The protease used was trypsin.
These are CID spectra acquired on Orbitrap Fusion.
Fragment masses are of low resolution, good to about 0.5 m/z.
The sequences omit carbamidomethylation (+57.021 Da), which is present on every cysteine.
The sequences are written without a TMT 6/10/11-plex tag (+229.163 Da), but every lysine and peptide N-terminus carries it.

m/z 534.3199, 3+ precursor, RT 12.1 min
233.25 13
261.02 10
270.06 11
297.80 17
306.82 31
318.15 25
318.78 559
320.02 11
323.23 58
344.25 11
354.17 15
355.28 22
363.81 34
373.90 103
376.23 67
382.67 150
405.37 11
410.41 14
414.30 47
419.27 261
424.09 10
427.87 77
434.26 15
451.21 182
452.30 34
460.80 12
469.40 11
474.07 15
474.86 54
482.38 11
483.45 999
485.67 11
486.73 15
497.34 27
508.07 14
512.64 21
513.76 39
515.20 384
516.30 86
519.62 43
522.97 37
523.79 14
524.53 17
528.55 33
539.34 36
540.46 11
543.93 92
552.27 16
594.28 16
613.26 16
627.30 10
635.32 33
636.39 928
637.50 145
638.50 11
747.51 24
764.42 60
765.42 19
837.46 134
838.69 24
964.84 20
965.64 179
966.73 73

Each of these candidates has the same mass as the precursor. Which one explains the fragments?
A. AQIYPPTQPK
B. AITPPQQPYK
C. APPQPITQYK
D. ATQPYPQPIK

Choice B (AITPPQQPYK).

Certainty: confident, 99%
Peak identities:
y3++ 318.78
b5++ 355.28
y1 376.23
y4++ 382.67
b2 414.30
b6++ 419.27
b7++ 483.45
b3-H2O 497.34
b3 515.20
b3 isotope 516.30
b8-H2O++ 522.97
y2 539.34
y2 isotope 540.46
y7++ 543.93
y3 636.39
y3 isotope 637.50
y4 764.42
y4 isotope 765.42
b6 837.46
b7 965.64
b7 isotope 966.73